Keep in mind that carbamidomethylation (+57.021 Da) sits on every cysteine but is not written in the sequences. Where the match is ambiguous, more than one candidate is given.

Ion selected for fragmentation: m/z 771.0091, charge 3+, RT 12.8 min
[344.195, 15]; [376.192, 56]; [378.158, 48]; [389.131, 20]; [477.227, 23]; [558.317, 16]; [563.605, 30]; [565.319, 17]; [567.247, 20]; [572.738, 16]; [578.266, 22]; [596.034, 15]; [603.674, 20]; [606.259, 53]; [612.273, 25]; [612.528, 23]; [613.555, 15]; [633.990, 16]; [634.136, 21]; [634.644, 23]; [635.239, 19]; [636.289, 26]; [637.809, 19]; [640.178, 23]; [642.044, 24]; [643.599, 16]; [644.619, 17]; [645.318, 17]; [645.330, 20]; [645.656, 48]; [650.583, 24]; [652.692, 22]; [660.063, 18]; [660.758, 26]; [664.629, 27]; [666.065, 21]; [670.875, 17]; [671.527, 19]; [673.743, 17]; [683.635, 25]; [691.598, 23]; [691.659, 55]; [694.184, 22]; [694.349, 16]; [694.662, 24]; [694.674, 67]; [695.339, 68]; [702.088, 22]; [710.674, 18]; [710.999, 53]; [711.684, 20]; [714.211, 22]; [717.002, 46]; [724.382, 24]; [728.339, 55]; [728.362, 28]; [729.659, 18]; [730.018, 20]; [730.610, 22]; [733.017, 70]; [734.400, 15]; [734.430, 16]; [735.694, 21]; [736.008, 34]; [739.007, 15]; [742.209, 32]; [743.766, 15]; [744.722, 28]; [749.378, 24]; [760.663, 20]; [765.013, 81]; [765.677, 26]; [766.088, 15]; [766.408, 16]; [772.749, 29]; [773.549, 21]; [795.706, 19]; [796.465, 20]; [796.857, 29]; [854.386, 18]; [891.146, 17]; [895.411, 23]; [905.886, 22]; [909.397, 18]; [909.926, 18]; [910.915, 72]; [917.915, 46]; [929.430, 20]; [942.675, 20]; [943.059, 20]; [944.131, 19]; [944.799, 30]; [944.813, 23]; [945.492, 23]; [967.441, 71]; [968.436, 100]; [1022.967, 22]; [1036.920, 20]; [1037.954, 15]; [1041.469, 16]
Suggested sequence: DDFVEIHGKHNERQDDHGY [99%]
Modified residues: none
Chemical formula: C98H139N31O35
Precursor mass error: +0.2 ppm
Bond coverage: 9 of 18
Protein match: Alpha-crystallin A chain (CRYAA, P02489)
Measured neutral mass: 2310.005 Da
Termini: one end was not made by the enzyme
Assigned peaks: 376.192 [int(FVE)], 567.247 [y9++], 606.259 [b5], 637.809 [b11-H2O++], 728.339 [y12++], 765.013 [p-H2O+++], 796.857 [y13++], 895.411 [b8-H2O], 909.397 [y15-NH3++], 910.915 [b15++], 917.915 [y15++], 967.441 [y16++], 968.436 [b16++], 1041.469 [b9]

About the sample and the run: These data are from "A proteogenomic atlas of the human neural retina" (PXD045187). The sample was taken from Homo sapiens. The sample: material: neural retina; clinical group: healthy (no visual impairment). The digest was prepared with chymotrypsin. Instrument = timsTOF Pro 2.